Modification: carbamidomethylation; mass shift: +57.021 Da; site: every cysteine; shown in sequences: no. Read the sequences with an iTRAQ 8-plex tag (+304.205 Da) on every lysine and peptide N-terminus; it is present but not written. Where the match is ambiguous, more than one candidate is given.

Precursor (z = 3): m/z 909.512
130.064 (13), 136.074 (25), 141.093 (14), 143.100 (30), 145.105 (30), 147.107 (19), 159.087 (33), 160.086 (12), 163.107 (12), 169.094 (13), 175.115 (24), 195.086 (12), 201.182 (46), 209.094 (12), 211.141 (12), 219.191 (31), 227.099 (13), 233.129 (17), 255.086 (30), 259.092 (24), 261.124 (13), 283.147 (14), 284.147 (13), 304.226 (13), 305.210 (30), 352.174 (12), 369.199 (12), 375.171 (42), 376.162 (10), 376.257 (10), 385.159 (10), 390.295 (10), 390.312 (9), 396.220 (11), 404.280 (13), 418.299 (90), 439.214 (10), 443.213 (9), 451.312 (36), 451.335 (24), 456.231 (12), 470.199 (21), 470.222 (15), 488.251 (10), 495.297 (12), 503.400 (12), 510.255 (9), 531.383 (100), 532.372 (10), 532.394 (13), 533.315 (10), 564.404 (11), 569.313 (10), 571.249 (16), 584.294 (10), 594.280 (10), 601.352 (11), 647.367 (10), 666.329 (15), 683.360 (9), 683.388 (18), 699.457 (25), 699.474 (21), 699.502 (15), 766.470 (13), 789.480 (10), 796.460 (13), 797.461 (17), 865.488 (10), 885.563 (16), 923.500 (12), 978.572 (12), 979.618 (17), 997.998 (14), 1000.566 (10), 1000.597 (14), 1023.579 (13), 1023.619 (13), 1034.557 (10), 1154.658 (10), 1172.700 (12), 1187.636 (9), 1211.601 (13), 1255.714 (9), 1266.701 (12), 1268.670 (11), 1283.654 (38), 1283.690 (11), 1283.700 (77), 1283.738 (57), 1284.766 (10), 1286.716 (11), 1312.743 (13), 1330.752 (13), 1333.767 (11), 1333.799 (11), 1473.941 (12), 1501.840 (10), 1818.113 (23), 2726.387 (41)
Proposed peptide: LLPAWDTATGIPYNIINLSHGR (confidence 99%)
Chemical formula: C118[13C]7H196N33[15N]O34 | Monoisotopic mass: 2725.4858 Da | Matched intensity: 24% | Bonds covered: 12 of 21 | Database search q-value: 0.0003 | Neutral mass: 2725.514 Da
Annotation: 136.074 = immonium Y; 352.174 = y3-NH3; 369.199 = y3; 390.295 = a1; 418.299 = b1; 456.231 = y4; 488.251 = int. IPYN; 531.383 = b2; 569.313 = y5; 571.249 = int. PAWDT; 666.329 = y6-NH3; 683.360 = y6; 699.474 = b4; 885.563 = b5; 1000.566 = b6; 1023.579 = y9; 1154.658 = b8-H2O; 1255.714 = b9-H2O; 1283.690 = y11; 1312.743 = b10-H2O; 1330.752 = b10

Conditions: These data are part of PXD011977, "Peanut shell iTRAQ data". This sample is of Arachis hypogaea origin. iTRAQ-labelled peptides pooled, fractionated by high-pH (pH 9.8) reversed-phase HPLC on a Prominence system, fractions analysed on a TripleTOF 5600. Recorded for this sample: run type: fraction series; material: shell; extract: high-pH reversed-phase peptide fraction; itraq channels: mixed treatment conditions. The digestion used trypsin. Acquisition was done on TripleTOF 5600.